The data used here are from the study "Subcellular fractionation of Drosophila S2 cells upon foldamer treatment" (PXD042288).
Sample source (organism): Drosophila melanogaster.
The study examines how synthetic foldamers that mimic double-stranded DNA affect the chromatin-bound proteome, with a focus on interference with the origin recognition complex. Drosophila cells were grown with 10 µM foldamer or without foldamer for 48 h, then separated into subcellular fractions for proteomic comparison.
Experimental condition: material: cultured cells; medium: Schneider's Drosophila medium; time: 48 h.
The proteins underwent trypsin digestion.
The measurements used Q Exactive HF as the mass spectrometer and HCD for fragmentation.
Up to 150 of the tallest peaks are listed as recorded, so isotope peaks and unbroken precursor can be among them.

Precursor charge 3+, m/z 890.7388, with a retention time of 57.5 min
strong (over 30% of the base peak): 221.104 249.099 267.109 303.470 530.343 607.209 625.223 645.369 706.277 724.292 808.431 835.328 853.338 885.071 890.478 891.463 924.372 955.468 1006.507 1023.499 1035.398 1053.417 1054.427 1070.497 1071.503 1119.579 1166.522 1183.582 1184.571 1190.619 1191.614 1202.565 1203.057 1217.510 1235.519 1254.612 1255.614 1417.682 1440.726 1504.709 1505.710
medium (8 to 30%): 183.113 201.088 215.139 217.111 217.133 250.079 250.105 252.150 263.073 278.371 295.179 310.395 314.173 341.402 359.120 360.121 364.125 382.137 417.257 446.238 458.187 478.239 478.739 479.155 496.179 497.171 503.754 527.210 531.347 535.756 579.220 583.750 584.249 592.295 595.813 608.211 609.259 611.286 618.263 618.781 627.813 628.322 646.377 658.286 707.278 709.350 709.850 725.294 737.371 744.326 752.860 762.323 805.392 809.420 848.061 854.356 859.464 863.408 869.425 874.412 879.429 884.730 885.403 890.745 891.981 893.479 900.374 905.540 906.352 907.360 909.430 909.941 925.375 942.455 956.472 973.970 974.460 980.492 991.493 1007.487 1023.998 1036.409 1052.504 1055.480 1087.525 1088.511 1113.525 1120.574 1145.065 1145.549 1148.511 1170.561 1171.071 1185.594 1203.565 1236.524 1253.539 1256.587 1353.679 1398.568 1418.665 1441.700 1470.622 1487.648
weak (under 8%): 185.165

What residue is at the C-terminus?
Residue: lysine (K).

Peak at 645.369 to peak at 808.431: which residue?
Difference 163.062, in line with tyrosine (Y) (residue mass 163.063).

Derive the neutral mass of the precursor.
Neutral mass: 2669.195 Da; formula: (m/z − 1.00728) × 3.

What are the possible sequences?
EHDDQVEAELSYALDM[Oxidation]YDLNRK, very strong

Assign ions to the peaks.
y3+ 417.26
y4+ 530.34
y5+ 645.37
y6+ 808.43
y7+ 955.47
y7++ 478.24
y8+ 1070.50
y8++ 535.76
y9+ 1183.58
y9++ 592.30
y10+ 1254.61
y10++ 627.81
y11+ 1417.68
y11++ 709.35
y12+ 1504.71
y12++ 752.86
y16++ 973.97
y17++ 1023.50
y18++ 1087.53
y20++ 1202.57
b2+ 267.11
b3+ 382.14
b4+ 497.17
b5+ 625.22
b6+ 724.29
b7+ 853.34
b8+ 924.37
b9+ 1053.42
b9++ 527.21
b10++ 583.75
b11+ 1253.54
b13+ 1487.65
b13++ 744.33
y7-CH4SO++ 446.24
y8-CH4SO++ 503.75
y9-CH4SO+ 1119.58
y10-CH4SO+ 1190.62
y10-CH4SO++ 595.81
y11-CH4SO+ 1353.68
y12-CH4SO+ 1440.73
y20-CH4SO++ 1170.56
b2-H2O+ 249.10
b3-H2O+ 364.13
b4-H2O+ 479.16
b5-H2O+ 607.21
b6-H2O+ 706.28
b7-H2O+ 835.33
b8-H2O+ 906.35
b9-H2O+ 1035.40
b11-H2O+ 1235.52
b11-H2O++ 618.26
b13-NH3+ 1470.62
precursor-H2O+++ 884.73
precursor-NH3+++ 885.07
precursor+++ 890.75
EA internal 201.09
AEL internal 314.17
DDQ internal 359.12
DDQV internal 458.19
HDDQ internal 496.18
b2-H2O+ isotope 250.11
y7++ isotope 478.74
y4+ isotope 531.35
b10++ isotope 584.25
b5-H2O+ isotope 608.21
y5+ isotope 646.38
b6-H2O+ isotope 707.28
y11++ isotope 709.85
b6+ isotope 725.29
precursor-NH3+++ isotope 885.40
b8-H2O+ isotope 907.36
b8+ isotope 925.38
y7+ isotope 956.47
y17++ isotope 1024.00
b9-H2O+ isotope 1036.41
b9+ isotope 1054.43
y8+ isotope 1071.50
y9-CH4SO+ isotope 1120.57
y20-CH4SO++ isotope 1171.07
y10-CH4SO+ isotope 1191.61
y20++ isotope 1203.06
y20++ 2nd isotope 1203.57
b11-H2O+ isotope 1236.52
y10+ isotope 1255.61
y12+ isotope 1505.71

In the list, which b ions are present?
b2, b3, b4, b5, b6, b7, b8, b9, b10, b11 and b13.

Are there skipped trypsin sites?
1 skipped, after R21.

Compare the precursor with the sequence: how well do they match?
Theory gives m/z 890.7378; the error is then +1.1 ppm.

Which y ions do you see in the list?
y3, y4, y5, y6, y7, y8, y9, y10, y11, y12, y16, y17, y18 and y20.